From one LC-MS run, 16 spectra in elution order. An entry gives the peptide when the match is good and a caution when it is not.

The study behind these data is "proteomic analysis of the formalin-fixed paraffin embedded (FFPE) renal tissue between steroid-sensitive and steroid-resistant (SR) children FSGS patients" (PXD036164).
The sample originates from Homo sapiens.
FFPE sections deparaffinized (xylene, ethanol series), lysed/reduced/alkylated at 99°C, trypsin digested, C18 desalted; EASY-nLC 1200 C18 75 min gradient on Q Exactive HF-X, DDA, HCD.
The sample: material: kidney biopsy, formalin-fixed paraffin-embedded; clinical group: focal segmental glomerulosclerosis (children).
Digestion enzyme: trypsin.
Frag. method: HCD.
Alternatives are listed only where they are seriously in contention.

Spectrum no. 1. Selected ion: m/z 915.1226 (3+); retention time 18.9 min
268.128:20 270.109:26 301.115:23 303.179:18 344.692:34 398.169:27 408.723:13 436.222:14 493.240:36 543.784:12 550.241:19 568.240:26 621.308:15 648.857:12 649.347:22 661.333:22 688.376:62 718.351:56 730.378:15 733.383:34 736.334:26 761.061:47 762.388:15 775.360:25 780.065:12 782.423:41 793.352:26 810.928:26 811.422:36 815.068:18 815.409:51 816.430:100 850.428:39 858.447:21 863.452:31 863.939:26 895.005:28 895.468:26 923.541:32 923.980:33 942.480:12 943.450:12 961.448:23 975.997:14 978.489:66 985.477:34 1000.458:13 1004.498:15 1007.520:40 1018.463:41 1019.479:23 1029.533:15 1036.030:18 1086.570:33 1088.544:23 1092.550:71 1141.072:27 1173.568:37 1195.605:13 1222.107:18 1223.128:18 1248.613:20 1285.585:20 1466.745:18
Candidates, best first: no reliable match

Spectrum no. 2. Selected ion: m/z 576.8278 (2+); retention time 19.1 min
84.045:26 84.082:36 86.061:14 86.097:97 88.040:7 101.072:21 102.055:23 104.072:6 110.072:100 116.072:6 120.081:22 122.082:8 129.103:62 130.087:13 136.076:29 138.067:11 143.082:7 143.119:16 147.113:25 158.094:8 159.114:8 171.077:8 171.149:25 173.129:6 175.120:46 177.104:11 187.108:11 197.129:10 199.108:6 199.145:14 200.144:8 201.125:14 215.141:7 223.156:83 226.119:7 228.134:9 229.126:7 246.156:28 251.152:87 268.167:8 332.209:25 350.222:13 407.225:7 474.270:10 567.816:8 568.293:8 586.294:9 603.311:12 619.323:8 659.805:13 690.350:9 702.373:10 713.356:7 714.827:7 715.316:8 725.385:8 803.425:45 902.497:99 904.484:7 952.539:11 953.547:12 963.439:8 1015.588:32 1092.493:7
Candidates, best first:
- HLVTVEVEAR	99%
Backbone bonds with an ion: 8 of 9
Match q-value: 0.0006
Identified fragments:
mz,ion
84.045,E-H2O immonium
86.097,L/I immonium
102.055,E immonium
110.072,H immonium
158.094,y1-NH3
173.129,VT-CO internal
175.120,y1
201.125,VT internal
223.156,a2
229.126,y2-NH3
246.156,y2
251.152,b2
332.209,b3-H2O
350.222,b3
474.270,y4
567.816,p-H2O++
586.294,y5-NH3
603.311,y5
702.373,y6
803.425,y7
902.497,y8
1015.588,y9

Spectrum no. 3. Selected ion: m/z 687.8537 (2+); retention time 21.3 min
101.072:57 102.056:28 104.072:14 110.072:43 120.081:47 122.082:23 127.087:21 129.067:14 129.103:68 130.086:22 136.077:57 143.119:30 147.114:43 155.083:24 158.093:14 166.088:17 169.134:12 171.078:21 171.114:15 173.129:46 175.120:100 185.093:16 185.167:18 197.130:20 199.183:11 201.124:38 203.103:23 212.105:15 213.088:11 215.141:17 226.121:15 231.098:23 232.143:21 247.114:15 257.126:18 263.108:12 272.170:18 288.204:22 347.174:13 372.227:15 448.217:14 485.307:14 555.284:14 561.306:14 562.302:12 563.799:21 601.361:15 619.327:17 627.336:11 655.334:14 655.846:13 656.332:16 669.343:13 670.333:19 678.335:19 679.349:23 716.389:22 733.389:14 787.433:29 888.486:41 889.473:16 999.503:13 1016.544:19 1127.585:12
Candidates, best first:
- TEQQTADQ(+0.98)LLAR	95%
Backbone bonds with an ion: 7 of 11
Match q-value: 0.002
Identified fragments:
mz,ion
101.072,Q immonium
102.056,E immonium
158.093,y1-NH3
175.120,y1
203.103,a2
213.088,b2-H2O
231.098,b2
563.799,y10-H2O++
601.361,y5
716.389,y6
787.433,y7
888.486,y8
999.503,y9-NH3
1016.544,y9
1127.585,y10-NH3

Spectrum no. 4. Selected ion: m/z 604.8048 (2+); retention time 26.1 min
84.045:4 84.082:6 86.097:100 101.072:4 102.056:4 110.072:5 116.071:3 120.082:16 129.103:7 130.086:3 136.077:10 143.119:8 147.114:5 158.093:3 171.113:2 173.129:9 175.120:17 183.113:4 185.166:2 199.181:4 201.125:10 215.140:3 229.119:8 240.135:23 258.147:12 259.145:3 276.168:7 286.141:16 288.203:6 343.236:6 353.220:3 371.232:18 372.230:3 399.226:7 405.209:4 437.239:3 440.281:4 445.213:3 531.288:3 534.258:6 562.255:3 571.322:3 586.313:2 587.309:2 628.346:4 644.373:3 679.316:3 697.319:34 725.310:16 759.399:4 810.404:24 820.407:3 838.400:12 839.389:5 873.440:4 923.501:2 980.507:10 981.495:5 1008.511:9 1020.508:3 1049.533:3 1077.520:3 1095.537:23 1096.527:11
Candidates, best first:
- STFNDLQDLR	95%
Backbone bonds with an ion: 7 of 9
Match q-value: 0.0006
Identified fragments:
mz,ion
84.045,Q-NH3 immonium
86.097,L/I immonium
101.072,Q immonium
120.082,F immonium
158.093,y1-NH3
175.120,y1
288.203,y2
531.288,y4
644.373,y5
759.399,y6
873.440,y7
1020.508,y8

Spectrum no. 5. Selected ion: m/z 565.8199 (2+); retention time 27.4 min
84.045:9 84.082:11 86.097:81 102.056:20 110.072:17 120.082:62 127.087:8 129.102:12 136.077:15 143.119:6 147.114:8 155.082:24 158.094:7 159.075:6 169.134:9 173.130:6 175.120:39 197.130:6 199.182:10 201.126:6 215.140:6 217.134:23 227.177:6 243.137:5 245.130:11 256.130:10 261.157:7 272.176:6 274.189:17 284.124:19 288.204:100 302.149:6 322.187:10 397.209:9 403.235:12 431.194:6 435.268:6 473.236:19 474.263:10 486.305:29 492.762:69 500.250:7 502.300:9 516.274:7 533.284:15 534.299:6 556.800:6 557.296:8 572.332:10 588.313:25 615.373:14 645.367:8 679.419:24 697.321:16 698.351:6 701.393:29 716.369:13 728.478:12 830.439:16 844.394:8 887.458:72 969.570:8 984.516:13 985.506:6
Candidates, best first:
- PGTM(+15.99)LLVEVR	95%
Backbone bonds with an ion: 7 of 9
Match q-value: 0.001
Identified fragments:
mz,ion
84.045,E-H2O immonium
86.097,L/I immonium
102.056,E immonium
127.087,a2
155.082,b2
158.094,y1-NH3
175.120,y1
256.130,b3
274.189,y2
403.235,y3
502.300,y4
728.478,y6

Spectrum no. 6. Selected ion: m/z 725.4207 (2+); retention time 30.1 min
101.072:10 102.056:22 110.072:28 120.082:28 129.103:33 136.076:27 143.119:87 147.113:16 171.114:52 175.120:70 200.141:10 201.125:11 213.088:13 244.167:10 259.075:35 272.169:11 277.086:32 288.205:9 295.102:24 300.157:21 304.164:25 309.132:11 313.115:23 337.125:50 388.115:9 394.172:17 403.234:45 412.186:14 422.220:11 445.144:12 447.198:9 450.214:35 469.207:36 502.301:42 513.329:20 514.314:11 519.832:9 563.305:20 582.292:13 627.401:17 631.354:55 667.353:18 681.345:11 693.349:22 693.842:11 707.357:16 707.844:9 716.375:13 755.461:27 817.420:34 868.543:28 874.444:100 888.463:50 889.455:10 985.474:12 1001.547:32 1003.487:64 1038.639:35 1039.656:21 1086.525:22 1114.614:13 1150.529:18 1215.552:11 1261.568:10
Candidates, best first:
- N(-17.03)NTVGLIQLNRPK	35%
- NN(-17.03)TVGLIQLNRPK	35%
Localization is not certain.
Identified fragments (first sequence):
mz,ion
101.072,Q immonium
129.103,y1-H2O
147.113,y1
244.167,y2
295.102,b3-H2O
313.115,b3
394.172,b4-H2O
412.186,b4
469.207,b5
514.314,y4
519.832,y9++
582.292,b6
627.401,y5
755.461,y6
868.543,y7
1038.639,y9

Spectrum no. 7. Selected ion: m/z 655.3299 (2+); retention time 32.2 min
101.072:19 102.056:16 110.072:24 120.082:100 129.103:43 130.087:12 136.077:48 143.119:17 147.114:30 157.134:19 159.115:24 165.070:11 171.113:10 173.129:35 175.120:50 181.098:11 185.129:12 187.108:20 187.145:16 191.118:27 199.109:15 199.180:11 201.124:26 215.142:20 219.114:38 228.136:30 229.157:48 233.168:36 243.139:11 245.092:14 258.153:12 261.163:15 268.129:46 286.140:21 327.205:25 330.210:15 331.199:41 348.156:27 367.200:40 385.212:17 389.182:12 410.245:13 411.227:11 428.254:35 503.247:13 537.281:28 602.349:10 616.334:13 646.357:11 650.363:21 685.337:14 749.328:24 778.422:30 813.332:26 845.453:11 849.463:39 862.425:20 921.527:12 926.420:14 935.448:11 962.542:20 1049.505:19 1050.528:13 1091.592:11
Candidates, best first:
- IFNTW(+31.99)LGDPSK	75%
Identified fragments:
mz,ion
120.082,F immonium
129.103,y1-H2O
130.087,y1-NH3
147.114,y1
233.168,a2
261.163,b2
331.199,y3
503.247,y5
616.334,y6
935.448,y8
1049.505,y9

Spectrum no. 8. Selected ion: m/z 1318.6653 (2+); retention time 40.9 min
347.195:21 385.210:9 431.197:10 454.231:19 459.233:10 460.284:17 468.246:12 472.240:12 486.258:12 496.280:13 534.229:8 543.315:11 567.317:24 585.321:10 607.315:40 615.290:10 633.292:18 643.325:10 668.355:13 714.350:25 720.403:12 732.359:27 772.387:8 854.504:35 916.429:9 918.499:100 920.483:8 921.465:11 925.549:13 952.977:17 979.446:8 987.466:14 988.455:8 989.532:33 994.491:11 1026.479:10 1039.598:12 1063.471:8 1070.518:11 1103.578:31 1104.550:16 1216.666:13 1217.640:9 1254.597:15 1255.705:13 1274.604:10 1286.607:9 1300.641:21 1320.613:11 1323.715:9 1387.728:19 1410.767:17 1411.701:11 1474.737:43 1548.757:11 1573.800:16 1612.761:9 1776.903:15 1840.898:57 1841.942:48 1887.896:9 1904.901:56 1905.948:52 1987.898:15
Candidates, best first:
- VVDASIM(+31.99)PSMVSGNLNAPTIM(+15.99)IAEK	45%
- VVDASIMPSM(+31.99)VSGNLNAPTIM(+15.99)IAEK	40%
Localization is not certain.
Identified fragments (first sequence):
mz,ion
347.195,y3
385.210,b4
454.231,b5-H2O
460.284,y4
472.240,b5
543.315,y5-CH4SO
567.317,b6-H2O
585.321,b6
607.315,y5
720.403,y6
854.504,y8-CH4SO
918.499,y8
989.532,y9
994.491,y19-CH4SO++
1026.479,y19++
1063.471,b10
1103.578,y10
1216.666,y11
1387.728,y13
1410.767,y14-CH4SO
1474.737,y14
1573.800,y15

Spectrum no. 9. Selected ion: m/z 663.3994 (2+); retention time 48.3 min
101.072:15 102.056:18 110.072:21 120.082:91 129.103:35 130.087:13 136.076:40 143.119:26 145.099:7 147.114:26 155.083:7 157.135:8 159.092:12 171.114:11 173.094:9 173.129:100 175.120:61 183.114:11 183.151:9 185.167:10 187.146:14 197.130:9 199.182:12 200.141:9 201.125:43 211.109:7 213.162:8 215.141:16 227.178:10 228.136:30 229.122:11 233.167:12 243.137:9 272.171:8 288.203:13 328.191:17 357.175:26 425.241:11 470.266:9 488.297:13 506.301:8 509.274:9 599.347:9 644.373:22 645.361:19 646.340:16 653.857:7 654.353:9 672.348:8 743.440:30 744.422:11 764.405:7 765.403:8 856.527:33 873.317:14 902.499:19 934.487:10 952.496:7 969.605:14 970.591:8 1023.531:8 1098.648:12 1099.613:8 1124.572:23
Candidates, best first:
- LNELLVK(+27.99)ALER	85%
Backbone bonds with an ion: 6 of 10
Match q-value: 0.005
Identified fragments:
mz,ion
102.056,E immonium
175.120,y1
200.141,a2
211.109,b2-NH3
228.136,b2
357.175,b3
470.266,b4
644.373,y5
743.440,y6
856.527,y7
969.605,y8
1098.648,y9

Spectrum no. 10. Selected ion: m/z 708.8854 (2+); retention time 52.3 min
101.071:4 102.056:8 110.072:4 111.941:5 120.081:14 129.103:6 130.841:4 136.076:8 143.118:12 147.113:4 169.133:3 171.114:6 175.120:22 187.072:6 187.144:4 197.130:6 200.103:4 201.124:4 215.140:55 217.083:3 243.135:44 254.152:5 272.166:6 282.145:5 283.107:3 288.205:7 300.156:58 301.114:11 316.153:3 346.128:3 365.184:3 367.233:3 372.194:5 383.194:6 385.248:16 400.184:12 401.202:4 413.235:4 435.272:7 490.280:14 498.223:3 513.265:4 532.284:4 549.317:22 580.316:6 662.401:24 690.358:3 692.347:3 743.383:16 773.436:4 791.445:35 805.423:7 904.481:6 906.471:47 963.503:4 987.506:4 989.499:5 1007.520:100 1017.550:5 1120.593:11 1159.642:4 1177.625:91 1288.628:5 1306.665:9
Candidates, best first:
- (+27.99)-GSQVLVTVDPAFR	65%
- GS(+27.99)QVLVTVDPAFR	5%
Localization is not certain.
Identified fragments (first sequence):
mz,ion
101.071,Q immonium
120.081,F immonium
175.120,y1
283.107,b3-H2O
301.114,b3
316.153,TVD internal
383.194,VDPA internal
400.184,b4
490.280,y4
513.265,b5
805.423,y7
904.481,y8
1007.520,b10-NH3

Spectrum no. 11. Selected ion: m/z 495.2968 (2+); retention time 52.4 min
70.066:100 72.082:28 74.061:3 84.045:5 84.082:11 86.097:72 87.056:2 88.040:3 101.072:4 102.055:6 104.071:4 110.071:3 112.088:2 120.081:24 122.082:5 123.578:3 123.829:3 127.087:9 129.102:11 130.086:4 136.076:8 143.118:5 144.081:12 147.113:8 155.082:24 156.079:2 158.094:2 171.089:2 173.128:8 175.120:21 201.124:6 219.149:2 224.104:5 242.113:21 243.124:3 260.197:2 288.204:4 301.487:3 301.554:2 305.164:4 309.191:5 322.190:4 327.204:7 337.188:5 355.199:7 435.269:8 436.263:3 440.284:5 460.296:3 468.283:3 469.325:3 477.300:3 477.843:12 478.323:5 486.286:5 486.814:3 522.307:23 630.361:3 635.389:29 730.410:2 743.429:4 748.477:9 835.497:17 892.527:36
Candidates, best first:
- PGSLLSLFR	99%
Backbone bonds with an ion: 8 of 8
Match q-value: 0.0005
Identified fragments:
mz,ion
70.066,P immonium
86.097,L/I immonium
112.088,R-NH3 immonium
120.081,F immonium
127.087,a2
155.082,b2
158.094,y1-NH3
173.128,SL-CO internal
175.120,y1
201.124,SL internal
224.104,b3-H2O
242.113,b3
305.164,y2-NH3
309.191,y5-H2O++
322.190,y2
327.204,a4
337.188,b4-H2O
355.199,b4
435.269,y3
468.283,b5
486.286,p-H2O++
522.307,y4
635.389,y5
748.477,y6
835.497,y7
892.527,y8

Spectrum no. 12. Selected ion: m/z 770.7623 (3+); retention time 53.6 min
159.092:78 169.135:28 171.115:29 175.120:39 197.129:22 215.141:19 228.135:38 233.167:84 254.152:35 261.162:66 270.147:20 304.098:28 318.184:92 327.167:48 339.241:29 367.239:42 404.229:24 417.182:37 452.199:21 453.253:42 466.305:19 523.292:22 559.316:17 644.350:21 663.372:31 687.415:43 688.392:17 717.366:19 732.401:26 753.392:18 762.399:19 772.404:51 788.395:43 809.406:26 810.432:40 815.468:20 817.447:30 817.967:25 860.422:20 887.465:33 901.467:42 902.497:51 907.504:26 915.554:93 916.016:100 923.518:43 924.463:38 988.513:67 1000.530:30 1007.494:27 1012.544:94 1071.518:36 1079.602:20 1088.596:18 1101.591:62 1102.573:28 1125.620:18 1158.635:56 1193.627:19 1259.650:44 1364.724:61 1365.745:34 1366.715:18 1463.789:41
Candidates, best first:
- IFGYPVGIVGNNGVLFSESAK(+14.02)K	25%
- IFGYPVGIVGNNGVLFSE(+14.02)SAKK	10%
Localization is not certain.
Identified fragments (first sequence):
mz,ion
215.141,y4-H2O++
233.167,a2
254.152,PVG internal
261.162,b2
318.184,b3
453.253,y8-H2O++
466.305,PVGIV internal
559.316,y5-NH3
663.372,y6
732.401,y14++
810.432,y7
817.447,y16++
923.518,y8
988.513,y19-NH3++
1079.602,y10
1364.724,y13
1463.789,y14

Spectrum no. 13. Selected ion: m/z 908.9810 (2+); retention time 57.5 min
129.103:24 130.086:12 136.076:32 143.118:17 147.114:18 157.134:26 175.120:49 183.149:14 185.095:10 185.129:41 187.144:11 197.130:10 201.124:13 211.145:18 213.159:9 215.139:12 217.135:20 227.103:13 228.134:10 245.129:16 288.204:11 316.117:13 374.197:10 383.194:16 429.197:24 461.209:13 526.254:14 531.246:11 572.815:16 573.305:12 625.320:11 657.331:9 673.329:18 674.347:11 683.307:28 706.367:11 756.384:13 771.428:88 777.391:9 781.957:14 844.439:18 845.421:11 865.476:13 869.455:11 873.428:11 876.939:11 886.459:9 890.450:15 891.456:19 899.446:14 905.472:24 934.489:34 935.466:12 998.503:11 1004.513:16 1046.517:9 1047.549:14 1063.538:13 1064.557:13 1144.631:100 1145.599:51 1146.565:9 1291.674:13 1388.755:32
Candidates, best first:
- LAQ(+0.98)DPFPLYPGEVLEK	90%
Backbone bonds with an ion: 7 of 15
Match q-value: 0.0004
Identified fragments:
mz,ion
129.103,y1-H2O
130.086,y1-NH3
136.076,Y immonium
147.114,y1
157.134,a2
185.129,b2
316.117,AQ(+0.98)D internal
383.194,PGEV internal
429.197,b4
526.254,b5
572.815,y10++
625.320,PGEVLE internal
657.331,PLYPGE internal
673.329,b6
771.428,y7
934.489,y8
1046.517,b9
1144.631,y10
1291.674,y11
1388.755,y12

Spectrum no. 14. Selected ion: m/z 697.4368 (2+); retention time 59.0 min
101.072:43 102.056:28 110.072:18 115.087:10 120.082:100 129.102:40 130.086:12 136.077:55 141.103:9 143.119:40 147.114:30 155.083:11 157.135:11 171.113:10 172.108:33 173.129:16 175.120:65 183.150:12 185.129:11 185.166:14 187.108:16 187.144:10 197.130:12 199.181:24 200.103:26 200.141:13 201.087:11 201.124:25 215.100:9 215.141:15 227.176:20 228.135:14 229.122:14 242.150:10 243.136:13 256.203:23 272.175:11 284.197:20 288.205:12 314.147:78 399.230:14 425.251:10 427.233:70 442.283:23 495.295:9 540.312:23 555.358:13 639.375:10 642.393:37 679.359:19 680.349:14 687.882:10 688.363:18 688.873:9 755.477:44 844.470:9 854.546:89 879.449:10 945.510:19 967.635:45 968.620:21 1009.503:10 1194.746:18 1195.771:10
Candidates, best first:
- (+57.02)-AANLIVLSLPVAR	75%
Identified fragments:
mz,ion
101.072,a1
143.119,VA-CO internal
171.113,VA internal
172.108,a2
173.129,LS-CO internal
175.120,y1
197.130,PV internal
199.181,LI-CO internal
200.103,b2
200.141,NL-CO internal
201.124,LS internal
227.176,LI internal
228.135,NL internal
314.147,b3
425.251,y4-NH3
427.233,b4
442.283,y4
540.312,b5
555.358,y5
639.375,b6
642.393,y6
755.477,y7
854.546,y8
967.635,y9
1194.746,y11

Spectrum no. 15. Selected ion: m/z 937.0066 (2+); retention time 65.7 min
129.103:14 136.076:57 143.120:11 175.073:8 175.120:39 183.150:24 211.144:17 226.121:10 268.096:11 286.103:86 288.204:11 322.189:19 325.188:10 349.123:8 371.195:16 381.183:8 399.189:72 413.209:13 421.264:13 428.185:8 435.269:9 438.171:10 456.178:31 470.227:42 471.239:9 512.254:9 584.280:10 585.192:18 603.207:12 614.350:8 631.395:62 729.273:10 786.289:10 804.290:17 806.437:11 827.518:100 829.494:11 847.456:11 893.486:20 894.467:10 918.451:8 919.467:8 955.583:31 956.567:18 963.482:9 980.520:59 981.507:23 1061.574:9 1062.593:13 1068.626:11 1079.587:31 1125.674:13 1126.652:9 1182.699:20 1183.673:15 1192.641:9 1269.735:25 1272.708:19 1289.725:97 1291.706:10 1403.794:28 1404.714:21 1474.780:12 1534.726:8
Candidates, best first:
- (+27.99)-EQLANPIVSSGNSLFLR	90%
Backbone bonds with an ion: 10 of 16
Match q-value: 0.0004
Identified fragments:
mz,ion
175.073,SS internal
175.120,y1
183.150,PI-CO internal
211.144,PI internal
268.096,b2-H2O
286.103,b2
288.204,y2
325.188,NPI internal
371.195,a3
381.183,b3-H2O
399.189,b3
435.269,y3
470.227,b4
893.486,b8
963.482,b9-NH3
980.520,b9
1061.574,y10-H2O
1079.587,y10
1272.708,y12-NH3
1289.725,y12

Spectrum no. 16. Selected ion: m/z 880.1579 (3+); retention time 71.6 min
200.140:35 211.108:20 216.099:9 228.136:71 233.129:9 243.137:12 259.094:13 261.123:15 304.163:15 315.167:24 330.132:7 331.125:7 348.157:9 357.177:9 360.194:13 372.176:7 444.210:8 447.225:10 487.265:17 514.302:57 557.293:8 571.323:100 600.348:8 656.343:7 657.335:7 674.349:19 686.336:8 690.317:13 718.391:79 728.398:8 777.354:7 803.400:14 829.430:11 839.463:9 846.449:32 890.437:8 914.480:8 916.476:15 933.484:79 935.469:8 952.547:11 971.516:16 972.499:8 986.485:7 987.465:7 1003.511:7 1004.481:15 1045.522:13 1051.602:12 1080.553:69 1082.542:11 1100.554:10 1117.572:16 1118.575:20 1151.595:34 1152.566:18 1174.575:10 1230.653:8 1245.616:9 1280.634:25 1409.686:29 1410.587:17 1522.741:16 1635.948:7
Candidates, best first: unknown